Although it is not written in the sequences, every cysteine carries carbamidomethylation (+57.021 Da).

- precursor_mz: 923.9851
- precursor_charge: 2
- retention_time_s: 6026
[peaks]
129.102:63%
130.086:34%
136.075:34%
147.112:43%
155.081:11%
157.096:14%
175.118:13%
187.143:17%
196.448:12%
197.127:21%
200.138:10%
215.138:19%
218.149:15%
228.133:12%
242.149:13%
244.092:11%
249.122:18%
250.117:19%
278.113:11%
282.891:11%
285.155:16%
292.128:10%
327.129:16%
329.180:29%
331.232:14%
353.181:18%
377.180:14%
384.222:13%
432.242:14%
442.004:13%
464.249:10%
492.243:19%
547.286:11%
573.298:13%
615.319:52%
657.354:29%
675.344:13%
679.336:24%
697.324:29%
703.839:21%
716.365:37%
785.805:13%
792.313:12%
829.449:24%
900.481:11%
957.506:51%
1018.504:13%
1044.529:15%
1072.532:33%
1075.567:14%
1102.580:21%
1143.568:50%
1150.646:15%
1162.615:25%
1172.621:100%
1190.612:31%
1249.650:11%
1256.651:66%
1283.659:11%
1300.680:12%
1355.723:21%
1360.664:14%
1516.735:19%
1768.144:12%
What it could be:
* TLNYVLADGALTPTQGGR | 99%
Formula: C80H131N23O27
Calculated mass: 1845.9585 Da
Share of listed intensity explained: 39%
Bond coverage: 12 of 17
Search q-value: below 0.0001
Organism: Sparus aurata
Order not shown by the fragments: T1-L2, P13-G17
Marked peaks: y1 175.118; y6 615.319; y7 716.365; y8 829.449; y9 900.481; y10 957.506; y11 1072.532; y12 1143.568; y13 1256.651; y14 1355.723; b2 215.138; b3 329.180; b4 492.243; b2-H2O 197.127; b5-H2O 573.298; a2 187.143; a4 464.249; int. GAL 242.149; int. ADG 244.092; int. NYV 377.180; Y immonium 136.075

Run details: The sample under study is from Sparus aurata. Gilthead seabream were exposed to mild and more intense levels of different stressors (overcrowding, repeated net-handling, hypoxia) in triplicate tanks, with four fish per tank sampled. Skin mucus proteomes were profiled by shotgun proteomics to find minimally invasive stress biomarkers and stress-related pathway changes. Sample details: material: skin mucus; treatment: hypoxia. enzyme=trypsin. Spectra were acquired on Q Exactive.